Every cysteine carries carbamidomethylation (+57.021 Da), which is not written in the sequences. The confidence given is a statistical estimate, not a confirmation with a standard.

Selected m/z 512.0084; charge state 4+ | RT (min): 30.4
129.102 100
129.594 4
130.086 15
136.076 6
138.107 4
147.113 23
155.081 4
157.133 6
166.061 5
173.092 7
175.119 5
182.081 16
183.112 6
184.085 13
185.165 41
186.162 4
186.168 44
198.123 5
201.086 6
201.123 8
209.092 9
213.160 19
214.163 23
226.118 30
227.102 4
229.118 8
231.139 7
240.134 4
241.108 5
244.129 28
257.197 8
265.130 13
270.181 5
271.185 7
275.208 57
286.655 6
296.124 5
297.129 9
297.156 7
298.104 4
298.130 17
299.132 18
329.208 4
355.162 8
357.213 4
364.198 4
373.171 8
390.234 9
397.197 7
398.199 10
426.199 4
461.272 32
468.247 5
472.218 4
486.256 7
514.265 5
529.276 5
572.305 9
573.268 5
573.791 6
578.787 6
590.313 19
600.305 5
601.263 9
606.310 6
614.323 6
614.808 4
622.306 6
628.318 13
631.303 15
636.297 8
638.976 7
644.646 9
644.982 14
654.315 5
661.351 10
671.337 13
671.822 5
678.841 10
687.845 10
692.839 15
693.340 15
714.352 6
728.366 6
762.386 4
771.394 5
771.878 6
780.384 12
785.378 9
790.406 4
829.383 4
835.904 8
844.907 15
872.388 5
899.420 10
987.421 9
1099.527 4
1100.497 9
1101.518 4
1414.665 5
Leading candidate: LDKENALDRAEQ(deam)AEADKK (low) or LDKENAIDRAEQ(deam)AEADKK (low)
The I/L forms fit the peaks equally well.
Interpreted peaks (best match): y1 = 147.113; y2 = 275.208; y2^2+ = 138.107; y3 = 390.234; y4 = 461.272; y4^2+ = 231.139; y5 = 590.313; y6 = 661.351; y10^2+ = 573.791; y11^2+ = 631.303; y12^2+ = 687.845; y14^2+ = 780.384; y15^2+ = 844.907; y16^3+ = 606.310; y17^3+ = 644.646; b2 = 229.118; b3 = 357.213; b4 = 486.256; b6 = 671.337; b11^2+ = 628.318; b12^2+ = 692.839; y1-18 = 129.102; y1-17 = 130.086; y2-18 = 257.197; y2-17^2+ = 129.594; y5-18 = 572.305; y5-18^2+ = 286.655; y12-18^2+ = 678.841; y14-17^2+ = 771.878; y15-18^2+ = 835.904; b4-18 = 468.247; b6-17 = 654.315; a2 = 201.123; int(DKE-18) = 355.162; int(DKE) = 373.171; int(DRAE) = 472.218; y17^3+ 13C = 644.982; b12^2+ 13C = 693.340

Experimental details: Sample origin: Homo sapiens. Protease used: trypsin. Acquired with HCD fragmentation.